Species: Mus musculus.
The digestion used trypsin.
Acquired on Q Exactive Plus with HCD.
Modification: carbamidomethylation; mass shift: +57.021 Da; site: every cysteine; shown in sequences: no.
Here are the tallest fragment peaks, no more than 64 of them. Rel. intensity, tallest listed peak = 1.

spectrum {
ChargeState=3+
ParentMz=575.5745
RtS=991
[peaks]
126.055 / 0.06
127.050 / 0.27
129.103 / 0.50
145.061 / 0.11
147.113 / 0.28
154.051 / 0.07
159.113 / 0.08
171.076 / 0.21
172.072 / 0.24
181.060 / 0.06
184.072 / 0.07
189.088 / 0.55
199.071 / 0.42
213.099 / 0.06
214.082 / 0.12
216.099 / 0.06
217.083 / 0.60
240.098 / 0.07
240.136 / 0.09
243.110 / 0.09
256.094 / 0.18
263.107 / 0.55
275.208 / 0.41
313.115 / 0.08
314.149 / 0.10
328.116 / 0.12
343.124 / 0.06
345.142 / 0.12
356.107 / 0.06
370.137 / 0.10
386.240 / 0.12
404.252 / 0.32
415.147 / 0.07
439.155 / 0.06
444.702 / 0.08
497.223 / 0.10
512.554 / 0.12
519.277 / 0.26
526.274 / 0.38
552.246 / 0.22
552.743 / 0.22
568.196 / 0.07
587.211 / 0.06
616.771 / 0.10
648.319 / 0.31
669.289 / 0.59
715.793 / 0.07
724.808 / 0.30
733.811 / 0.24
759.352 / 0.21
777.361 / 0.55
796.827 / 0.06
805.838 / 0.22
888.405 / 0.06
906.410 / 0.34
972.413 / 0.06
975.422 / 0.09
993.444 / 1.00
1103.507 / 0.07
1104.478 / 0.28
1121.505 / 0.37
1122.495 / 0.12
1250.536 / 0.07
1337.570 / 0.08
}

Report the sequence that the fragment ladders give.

The precursor at m/z 575.5745 with charge 3+ has a neutral mass of 1723.702 Da.

y-ion ladder, read starting at the C-terminus, from H2O plus a proton (19.018):
y1 147.113: +128.095 = K
y2 275.208: +128.095 = K
y3 404.252: +129.044 = E
y4 519.277: +115.025 = D
y5 648.319: +129.042 = E
y6 777.361: +129.042 = E
y7 906.410: +129.049 = E
y8 993.444: +87.034 = S
y9 1121.505: +128.061 = Q
y10 1250.536: +129.031 = E
y11 1337.570: +87.034 = S
From the end of the y ladder to the whole peptide (MH+): 387.14 = a gap, not read here

So far the sequence reads <gap 387.14>SEQSEEEDEKK, with masses in place of the unread parts.

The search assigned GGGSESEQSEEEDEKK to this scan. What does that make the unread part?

387.14 = GGGSE (calculated 387.139)
Total: 1723.702 Da calculated, 1723.702 Da from the precursor.

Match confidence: 99%
Ion assignments: 127.050 -> internal-GS-18, 129.103 -> y1-18, 145.061 -> internal-GS, 147.113 -> y1, 172.072 -> b3, 189.088 -> internal-SE-28, 199.071 -> internal-SE-18, 216.099 -> internal-QS, 217.083 -> internal-SE, 275.208 -> y2, 345.142 -> internal-SEQ, 370.137 -> b5-18, 386.240 -> y3-18, 404.252 -> y3, 444.702 -> y7-18^2, 497.223 -> y8^2, 519.277 -> y4, 552.246 -> y9-18^2, 552.743 -> y9-17^2, 616.771 -> y10-18^2, 648.319 -> y5, 669.289 -> y11^2, 724.808 -> y12-18^2, 733.811 -> y12^2, 759.352 -> y6-18, 777.361 -> y6, 796.827 -> y14-18^2, 805.838 -> y14^2, 906.410 -> y7, 975.422 -> y8-18, 993.444 -> y8, 1104.478 -> y9-17, 1121.505 -> y9, 1250.536 -> y10, 1337.570 -> y11